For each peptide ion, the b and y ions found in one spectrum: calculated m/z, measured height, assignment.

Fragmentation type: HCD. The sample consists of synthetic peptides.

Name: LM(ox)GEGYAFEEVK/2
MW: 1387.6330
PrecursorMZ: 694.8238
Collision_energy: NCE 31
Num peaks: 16
147.113 10 y1
246.181 13 y2
261.127 24 b2
318.148 11 b3
375.224 8 y3
447.191 4 b4
504.266 14 y4
638.282 7 y11^2+
651.335 20 y5
722.372 28 y6
738.313 2 b7
885.435 12 y7
942.457 51 y8
1071.499 10 y9
1128.521 100 y10
1275.556 5 y11

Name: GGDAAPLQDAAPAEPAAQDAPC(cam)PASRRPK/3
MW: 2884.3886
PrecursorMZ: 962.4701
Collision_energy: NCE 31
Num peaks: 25
115.050 1 b2
230.077 15 b3
301.114 20 b4
372.151 16 b5
400.267 1 y3
534.790 2 y9^2+
570.309 23 y10^2+
582.288 3 b7
710.347 2 b8
811.415 28 y15^2+
825.374 2 b9
875.936 3 y16^2+
911.455 3 y17^2+
959.981 100 y18^2+
967.448 7 b11
995.500 28 y19^2+
1031.018 46 y20^2+
1068.573 2 y9
1088.532 32 y21^2+
1139.610 26 y10
1152.561 20 y22^2+
1209.103 9 y23^2+
1257.630 53 y24^2+
1293.148 5 y25^2+
1621.823 1 y15

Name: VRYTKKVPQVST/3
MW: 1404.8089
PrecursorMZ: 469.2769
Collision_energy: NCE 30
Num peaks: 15
120.066 62 y1
207.098 51 y2
256.177 4 b2
388.742 15 b6^2+
438.277 34 b7^2+
486.803 5 b8^2+
494.295 8 y9^2+
520.288 7 b4
531.277 5 y5
550.832 87 b9^2+
600.367 100 b10^2+
643.883 39 b11^2+
648.383 11 b5
776.478 5 b6
875.546 14 b7

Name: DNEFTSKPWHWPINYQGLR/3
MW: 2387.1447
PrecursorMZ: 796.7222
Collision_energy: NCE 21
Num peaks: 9
359.120 29 b3
480.767 14 y8^2+
573.806 29 y9^2+
621.781 43 b10^2+
714.820 100 b11^2+
783.902 29 y12^2+
941.989 29 y15^2+
960.526 86 y8
1015.523 14 y16^2+

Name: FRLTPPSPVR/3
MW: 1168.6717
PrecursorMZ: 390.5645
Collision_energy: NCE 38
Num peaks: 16
175.119 62 y1
186.124 6 y3^2+
259.658 7 b4^2+
274.187 13 y2
278.166 4 y5^2+
304.177 53 b2
308.184 9 b5^2+
326.692 3 y6^2+
371.240 74 y3
400.227 5 b7^2+
417.261 17 b3
458.272 43 y4
518.309 100 b4
555.325 76 y5
615.361 2 b5
652.378 4 y6

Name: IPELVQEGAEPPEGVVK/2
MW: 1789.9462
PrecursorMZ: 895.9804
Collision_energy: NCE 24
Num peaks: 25
147.113 7 y1
211.144 9 b2
246.181 7 y2
340.187 24 b3
402.271 11 y4
453.271 16 b4
552.339 32 b5
628.366 5 y6
680.398 20 b6
725.419 100 y7
809.440 24 b7
839.438 62 y16^2+
854.462 21 y8
866.462 9 b8
925.499 10 y9
937.499 11 b9
982.520 52 y10
1066.542 61 b10
1111.563 32 y11
1239.622 41 y12
1338.690 29 y13
1451.774 8 y14
1545.780 5 b15
1580.817 7 y15
1644.848 5 b16

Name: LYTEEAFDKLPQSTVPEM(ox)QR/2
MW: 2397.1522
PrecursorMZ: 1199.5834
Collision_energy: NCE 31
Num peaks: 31
175.119 7 y1
277.155 6 b2
303.178 2 y2
378.202 2 b3
450.213 6 y3
507.245 5 b4
636.288 7 b5
676.308 42 y5
707.325 13 b6
715.377 5 y12^2+
775.377 7 y6
846.425 4 y14^2+
854.393 8 b7
876.424 5 y7
946.465 4 y16^2+
963.456 6 y8
969.420 12 b8
1061.510 10 y18^2+
1091.515 4 y9
1097.515 15 b9
1188.568 100 y10
1210.599 55 b10
1301.652 20 y11
1307.652 2 b11
1429.747 11 y12
1435.710 4 b12
1544.774 10 y13
1691.842 5 y14
1722.859 4 b15
1762.879 2 y15
1891.922 2 y16

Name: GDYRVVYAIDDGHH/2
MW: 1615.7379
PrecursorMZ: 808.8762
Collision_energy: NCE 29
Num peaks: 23
156.077 86 y1
293.136 6 y2
350.157 16 y3
462.732 2 b8^2+
465.184 16 y4
492.220 4 b4
580.211 7 y5
591.289 2 b5
690.357 6 b6
693.295 3 y6
722.852 100 y12^2+
731.341 17 b13^2+
764.332 6 y7
853.420 5 b7
924.457 8 b8
927.396 7 y8
1026.464 3 y9
1037.542 8 b9
1125.532 4 y10
1152.568 30 b10
1267.595 24 b11
1324.617 29 b12
1461.676 26 b13

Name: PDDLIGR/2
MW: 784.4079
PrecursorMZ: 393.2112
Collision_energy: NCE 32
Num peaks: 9
175.119 27 y1
213.087 16 b2
232.140 18 y2
328.114 27 b3
345.224 24 y3
441.198 2 b4
458.309 54 y4
573.336 57 y5
688.362 100 y6

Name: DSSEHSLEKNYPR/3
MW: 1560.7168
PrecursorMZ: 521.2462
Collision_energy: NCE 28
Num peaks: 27
175.119 3 y1
203.066 19 b2
272.172 13 y2
275.143 3 y4^2+
290.098 1 b3
339.190 11 y5^2+
403.711 4 y6^2+
435.235 18 y3
460.253 3 y7^2+
503.769 17 y8^2+
507.230 4 b9^2+
549.278 42 y4
556.200 4 b5
564.252 7 b10^2+
572.299 40 y9^2+
636.820 25 y10^2+
643.232 3 b6
645.784 3 b11^2+
677.373 10 y5
680.336 100 y11^2+
723.852 8 y12^2+
756.316 5 b7
806.416 4 y6
885.358 15 b8
919.500 2 y7
1006.532 4 y8
1013.453 2 b9

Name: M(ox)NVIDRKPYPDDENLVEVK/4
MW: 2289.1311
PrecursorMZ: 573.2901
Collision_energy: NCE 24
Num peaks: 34
147.113 11 y1
237.650 6 y4^2+
246.181 25 y2
262.086 6 b2
294.192 8 y5^2+
351.213 4 y6^2+
361.154 10 b3
375.224 33 y3
410.882 1 b10^3+
449.224 5 b11^3+
474.292 100 y4
487.566 10 b12^3+
530.580 24 b13^3+
567.292 4 b9^2+
567.965 2 y14^3+
568.595 28 b14^3+
579.288 2 y10^2+
587.376 35 y5
589.265 2 b5
606.289 4 b15^3+
644.002 2 y16^3+
673.332 9 b11^2+
677.025 2 y17^3+
701.419 26 y6
715.039 4 y18^3+
730.846 26 b12^2+
745.366 1 b6
795.367 37 b13^2+
830.462 2 y7
852.388 85 b14^2+
908.930 13 b15^2+
945.489 2 y8
958.465 1 b16^2+
1022.986 2 b17^2+

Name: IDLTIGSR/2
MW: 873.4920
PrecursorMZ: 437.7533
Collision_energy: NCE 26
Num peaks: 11
175.119 4 y1
229.118 60 b2
262.151 3 y2
319.172 41 y3
323.698 4 y6^2+
342.202 9 b3
432.257 61 y4
443.250 8 b4
533.304 89 y5
646.388 100 y6
761.415 89 y7

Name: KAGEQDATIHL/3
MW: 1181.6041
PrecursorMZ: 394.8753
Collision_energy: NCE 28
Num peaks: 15
132.102 37 y1
200.139 13 b2
242.150 4 y4^2+
257.161 5 b3
257.635 7 b5^2+
269.161 100 y2
315.148 12 b6^2+
382.245 35 y3
386.203 29 b4
483.293 57 y4
514.262 16 b5
554.330 29 y5
629.289 57 b6
669.357 21 y6
700.326 4 b7